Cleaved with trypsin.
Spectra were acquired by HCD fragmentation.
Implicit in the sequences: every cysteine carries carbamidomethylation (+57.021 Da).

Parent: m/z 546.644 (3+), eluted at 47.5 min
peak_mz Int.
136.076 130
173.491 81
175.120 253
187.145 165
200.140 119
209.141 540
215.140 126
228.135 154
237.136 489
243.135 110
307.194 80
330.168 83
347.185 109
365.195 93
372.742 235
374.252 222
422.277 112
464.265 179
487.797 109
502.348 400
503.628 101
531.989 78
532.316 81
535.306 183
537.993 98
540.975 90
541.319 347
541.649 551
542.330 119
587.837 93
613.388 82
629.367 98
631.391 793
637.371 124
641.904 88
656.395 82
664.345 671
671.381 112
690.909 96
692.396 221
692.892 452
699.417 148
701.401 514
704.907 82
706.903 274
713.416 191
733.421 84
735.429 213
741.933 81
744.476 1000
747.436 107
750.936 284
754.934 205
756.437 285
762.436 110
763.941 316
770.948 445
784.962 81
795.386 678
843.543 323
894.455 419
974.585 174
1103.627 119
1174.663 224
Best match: HVQVAEMVIEKAKR
Probability correct: 0.99
Also possible: none in contention
Modified residues: none; Elemental formula: C71H124N22O20S; Monoisotopic mass: 1636.9083 Da; Matched intensity: 66%; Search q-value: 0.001; Observed mass: 1636.910 Da; Order not shown by the fragments: A12-K13
Assigned peaks: 175.120 (y1 +R); 374.252 (y3 +AK); 502.348 (y4 +K); 631.391 (y5 +E); 744.476 (y6 +I); 372.742 (y6^2); 843.543 (y7 +V); 422.277 (y7^2); 974.585 (y8 +M); 487.797 (y8^2); 1103.627 (y9 +E); 1174.663 (y10 +A); 587.837 (y10^2); 637.371 (y11^2 +V); 701.401 (y12^2 +Q); 750.936 (y13^2 +V); 237.136 (b2 +HV); 365.195 (b3 +Q); 464.265 (b4 +V); 535.306 (b5 +A); 664.345 (b6 +E); 795.386 (b7 +M); 894.455 (b8 +V); 307.194 (y5-18^2); 692.396 (y12-18^2); 692.892 (y12-17^2); 741.933 (y13-18^2); 347.185 (b3-18); 209.141 (a2); 540.975 (parent-17^3); 200.140 (int KA); 215.140 (int IE-28); 228.135 (int VQ); 243.135 (int IE)